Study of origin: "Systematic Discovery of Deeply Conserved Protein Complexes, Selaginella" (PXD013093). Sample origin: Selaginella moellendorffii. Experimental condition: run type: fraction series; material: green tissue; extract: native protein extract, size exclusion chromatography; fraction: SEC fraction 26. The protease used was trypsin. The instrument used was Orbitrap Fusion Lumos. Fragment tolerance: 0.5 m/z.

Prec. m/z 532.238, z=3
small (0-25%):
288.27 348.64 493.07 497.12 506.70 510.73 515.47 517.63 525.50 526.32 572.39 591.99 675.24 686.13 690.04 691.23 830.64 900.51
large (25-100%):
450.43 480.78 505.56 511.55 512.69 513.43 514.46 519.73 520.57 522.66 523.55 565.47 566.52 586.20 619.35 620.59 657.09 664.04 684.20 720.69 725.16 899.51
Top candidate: HTM[Oxidation]EGPDDMPAHIK
Confidence: 90%
Molecular formula: C66H103N19O23S2
Calculated monoisotopic mass: 1593.6916 Da
Share of listed intensity explained: 22%
Precursor neutral mass: 1593.692 Da
Fragment annotation:
b8^2 or y4-H2O 450.43
b4-H2O 497.12
y9^2 512.69
precursor-H2O^3 526.32
y5 565.47
y5 isotope 566.52
b5 572.39
b13^2 725.16
b8 899.51
b8 isotope 900.51